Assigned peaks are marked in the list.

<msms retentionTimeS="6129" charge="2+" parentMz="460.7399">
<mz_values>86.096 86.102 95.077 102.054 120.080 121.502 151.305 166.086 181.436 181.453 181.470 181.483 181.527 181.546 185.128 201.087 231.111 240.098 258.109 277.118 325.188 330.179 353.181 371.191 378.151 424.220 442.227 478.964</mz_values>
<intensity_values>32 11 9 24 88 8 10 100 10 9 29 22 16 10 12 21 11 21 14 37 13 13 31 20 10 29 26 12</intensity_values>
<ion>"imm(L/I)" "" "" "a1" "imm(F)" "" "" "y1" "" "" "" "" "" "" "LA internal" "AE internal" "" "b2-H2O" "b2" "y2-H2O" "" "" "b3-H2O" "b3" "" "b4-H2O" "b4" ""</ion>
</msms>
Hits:
  EQLAIAEF, 95%
PTMs: none
Molecular formula: C42H65N9O14
Calculated monoisotopic mass: 919.4651 Da
Matched intensity: 70%
Bond coverage: 4 of 7
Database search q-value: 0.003
Measured neutral mass: 919.465 Da
Order not fixed by the main ion series: E1-Q2, I5-E7

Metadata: The biological source of the sample is Homo sapiens. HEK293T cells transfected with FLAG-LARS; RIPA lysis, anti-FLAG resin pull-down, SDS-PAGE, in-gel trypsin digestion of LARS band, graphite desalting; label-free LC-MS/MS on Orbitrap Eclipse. Conditions of this sample: strain: HEK293T; material: cells; genotype: overexpression of FLAG-tagged LARS; extract: anti-FLAG affinity purification, in-gel digest of LARS band. Enzymatic digestion was performed using trypsin. What were the spectra measured on? Orbitrap Eclipse.